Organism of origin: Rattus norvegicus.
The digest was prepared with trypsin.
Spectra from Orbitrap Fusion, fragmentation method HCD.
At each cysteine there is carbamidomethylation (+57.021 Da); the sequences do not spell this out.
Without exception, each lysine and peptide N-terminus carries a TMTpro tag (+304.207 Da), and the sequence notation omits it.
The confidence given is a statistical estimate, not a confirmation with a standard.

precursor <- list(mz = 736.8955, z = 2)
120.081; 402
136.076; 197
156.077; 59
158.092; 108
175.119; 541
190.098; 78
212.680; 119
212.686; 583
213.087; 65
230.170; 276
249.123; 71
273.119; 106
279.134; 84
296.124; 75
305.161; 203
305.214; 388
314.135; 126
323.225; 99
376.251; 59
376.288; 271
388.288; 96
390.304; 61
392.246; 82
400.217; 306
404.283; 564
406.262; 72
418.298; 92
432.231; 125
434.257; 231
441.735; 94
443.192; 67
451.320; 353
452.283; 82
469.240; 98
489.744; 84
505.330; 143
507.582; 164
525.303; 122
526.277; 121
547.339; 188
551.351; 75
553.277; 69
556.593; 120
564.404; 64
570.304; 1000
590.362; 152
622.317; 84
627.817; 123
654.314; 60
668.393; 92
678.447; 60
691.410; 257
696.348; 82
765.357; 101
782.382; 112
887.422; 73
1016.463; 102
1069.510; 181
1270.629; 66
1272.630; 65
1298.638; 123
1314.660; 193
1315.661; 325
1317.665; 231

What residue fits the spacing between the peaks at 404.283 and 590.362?
Gap of 186.079 observed, consistent with residue mass 186.079 for tryptophan (W).

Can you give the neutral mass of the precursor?
1471.776 Da, from (m/z − 1.00728) × 2.

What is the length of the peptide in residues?
The peptide is 9 residues long.

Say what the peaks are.
- y1 +R, 175.119
- y4 +TFF, 570.304
- y6 +PD, 782.382
- y8 +WT, 1069.510
- b1 +V, 404.283
- b2 +W, 590.362
- b3 +T, 691.410
- y1-NH3, 158.092
- y2-NH3, 305.161
- y4-NH3, 553.277
- y6-NH3, 765.357
- a1, 376.288
- internal TPD-H2O, 296.124
- internal TPD, 314.135
- imm. F, 120.081
- tag ion, 305.214

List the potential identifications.
VWTPDTFFR
Confidence in the match: 95%

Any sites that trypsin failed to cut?
Zero missed sites.

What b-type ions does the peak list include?
b1, b2 and b3.

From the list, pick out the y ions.
y1, y4, y6 and y8.

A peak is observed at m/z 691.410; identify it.
The peak at m/z 691.410 is assigned to b3, which represents the first 3 residues (VWT), charge 1+.